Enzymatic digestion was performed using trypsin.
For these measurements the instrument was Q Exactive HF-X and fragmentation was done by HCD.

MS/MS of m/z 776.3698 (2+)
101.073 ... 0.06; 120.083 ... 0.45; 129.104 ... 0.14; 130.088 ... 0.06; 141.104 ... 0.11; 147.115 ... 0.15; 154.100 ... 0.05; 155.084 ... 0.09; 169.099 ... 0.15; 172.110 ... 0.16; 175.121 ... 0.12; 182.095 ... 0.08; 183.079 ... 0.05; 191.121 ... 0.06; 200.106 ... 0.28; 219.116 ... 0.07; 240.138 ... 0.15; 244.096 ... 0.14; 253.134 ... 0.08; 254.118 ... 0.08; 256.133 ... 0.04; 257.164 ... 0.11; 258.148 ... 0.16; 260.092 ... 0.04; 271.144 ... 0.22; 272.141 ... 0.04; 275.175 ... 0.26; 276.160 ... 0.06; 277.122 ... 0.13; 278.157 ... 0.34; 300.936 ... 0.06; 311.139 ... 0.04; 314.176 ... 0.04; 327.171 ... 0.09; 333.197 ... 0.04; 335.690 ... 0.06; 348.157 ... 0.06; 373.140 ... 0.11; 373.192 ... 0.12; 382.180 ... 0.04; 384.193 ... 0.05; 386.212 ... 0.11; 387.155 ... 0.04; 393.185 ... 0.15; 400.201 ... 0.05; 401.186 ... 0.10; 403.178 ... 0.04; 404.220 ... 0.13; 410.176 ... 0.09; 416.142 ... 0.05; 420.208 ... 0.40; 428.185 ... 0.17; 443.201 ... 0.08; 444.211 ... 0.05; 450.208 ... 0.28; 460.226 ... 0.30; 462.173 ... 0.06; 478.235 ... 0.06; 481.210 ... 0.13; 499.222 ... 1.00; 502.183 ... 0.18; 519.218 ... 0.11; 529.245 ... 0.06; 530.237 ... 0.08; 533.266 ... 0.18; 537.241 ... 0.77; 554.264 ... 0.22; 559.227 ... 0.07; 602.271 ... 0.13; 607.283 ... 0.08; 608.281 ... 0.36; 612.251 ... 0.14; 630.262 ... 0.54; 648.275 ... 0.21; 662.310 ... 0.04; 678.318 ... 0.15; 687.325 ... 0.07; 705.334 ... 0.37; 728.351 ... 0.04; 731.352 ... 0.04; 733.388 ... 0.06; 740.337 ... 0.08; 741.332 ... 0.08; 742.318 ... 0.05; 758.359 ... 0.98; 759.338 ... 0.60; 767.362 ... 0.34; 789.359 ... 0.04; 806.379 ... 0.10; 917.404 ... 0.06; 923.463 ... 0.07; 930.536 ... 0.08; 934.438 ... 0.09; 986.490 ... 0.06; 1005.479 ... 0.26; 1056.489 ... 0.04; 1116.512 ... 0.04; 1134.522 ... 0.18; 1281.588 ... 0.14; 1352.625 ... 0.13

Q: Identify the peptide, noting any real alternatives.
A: {"QAAFEAQQAEW[+15.9949]EK": "90%"}

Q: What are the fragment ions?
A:
147.115	y1
276.160	y2
478.235	y3
607.283	y4
678.318	y5
806.379	y6
934.438	y7
1005.479	y8
1134.522	y9
1281.588	y10
1352.625	y11
200.106	b2
271.144	b3
129.104	y1-H2O
130.088	y1-NH3
258.148	y2-H2O
460.226	y3-H2O
789.359	y6-NH3
917.404	y7-NH3
1116.512	y9-H2O
182.095	b2-H2O
183.079	b2-NH3
253.134	b3-H2O
254.118	b3-NH3
400.201	b4-H2O
401.186	b4-NH3
529.245	b5-H2O
530.237	b5-NH3
728.351	b7-H2O
1056.489	b10-H2O
101.073	a1
172.110	a2
767.362	precursor-H2O²⁺
120.083	immonium F

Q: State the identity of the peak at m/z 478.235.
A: You are looking at y3 at m/z 478.235, which corresponds to the last 3 residues (WEK), charge 1+.

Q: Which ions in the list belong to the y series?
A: y1, y2, y3, y4, y5, y6, y7, y8, y9, y10 and y11.

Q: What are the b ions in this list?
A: b2 and b3.

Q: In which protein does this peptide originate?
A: Phosphoenolpyruvate-protein phosphotransferase (ptsI, A0A2X0QXN3, Brochothrix thermosphacta), residues 244 to 256; number of other genes with the same peptide: 1.